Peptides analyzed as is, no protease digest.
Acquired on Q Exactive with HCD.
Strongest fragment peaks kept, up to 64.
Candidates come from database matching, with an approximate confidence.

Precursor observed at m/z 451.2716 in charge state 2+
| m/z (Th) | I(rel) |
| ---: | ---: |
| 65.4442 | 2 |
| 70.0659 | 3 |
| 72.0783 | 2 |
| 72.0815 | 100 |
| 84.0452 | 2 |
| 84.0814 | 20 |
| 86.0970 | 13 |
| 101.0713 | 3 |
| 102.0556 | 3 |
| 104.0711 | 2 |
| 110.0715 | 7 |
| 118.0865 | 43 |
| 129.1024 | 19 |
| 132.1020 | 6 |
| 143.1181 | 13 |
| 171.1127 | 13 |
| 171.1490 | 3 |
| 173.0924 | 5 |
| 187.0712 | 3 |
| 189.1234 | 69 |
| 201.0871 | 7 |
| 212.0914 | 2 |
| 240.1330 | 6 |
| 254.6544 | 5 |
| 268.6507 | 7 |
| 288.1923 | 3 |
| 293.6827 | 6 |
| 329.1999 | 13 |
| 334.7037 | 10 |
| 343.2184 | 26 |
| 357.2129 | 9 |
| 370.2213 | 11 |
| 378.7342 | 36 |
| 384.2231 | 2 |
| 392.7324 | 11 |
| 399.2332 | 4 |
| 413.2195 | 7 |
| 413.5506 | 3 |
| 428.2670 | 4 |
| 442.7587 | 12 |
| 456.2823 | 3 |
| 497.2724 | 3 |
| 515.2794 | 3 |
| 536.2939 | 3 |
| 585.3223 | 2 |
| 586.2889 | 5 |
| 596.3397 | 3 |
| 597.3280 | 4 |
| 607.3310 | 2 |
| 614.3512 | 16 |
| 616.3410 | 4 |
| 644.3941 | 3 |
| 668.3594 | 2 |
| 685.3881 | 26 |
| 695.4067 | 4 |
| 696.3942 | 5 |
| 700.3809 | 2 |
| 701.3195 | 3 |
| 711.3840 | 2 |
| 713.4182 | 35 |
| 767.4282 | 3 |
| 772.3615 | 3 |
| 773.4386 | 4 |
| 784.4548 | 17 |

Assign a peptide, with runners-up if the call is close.
- KEKEVVAV [confident]

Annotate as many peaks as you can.
118.09 y1
189.12 y2
288.19 y3
644.39 y6
773.44 y7
515.28 b4
614.35 b5
713.42 b6
357.21 b6++
784.45 b7
392.73 b7++
171.11 y2-H2O
240.13 b2-H2O
497.27 b4-H2O
596.34 b5-H2O
597.33 b5-NH3
695.41 b6-H2O
696.39 b6-NH3
767.43 b7-NH3
384.22 b7-NH3++
442.76 prec-NH3++
456.28 internal KEVV
72.08 immonium V
84.05 immonium E-H2O
84.08 immonium K-NH3
102.06 immonium E

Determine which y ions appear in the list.
y1, y2, y3, y6 and y7.

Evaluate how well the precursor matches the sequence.
The calculated value is m/z 451.2713, and the resulting error is +0.7 ppm.

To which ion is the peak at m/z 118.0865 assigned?
m/z 118.0865 = y1; the last residue (V), charge 1+.

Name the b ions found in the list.
b4, b5, b6 and b7.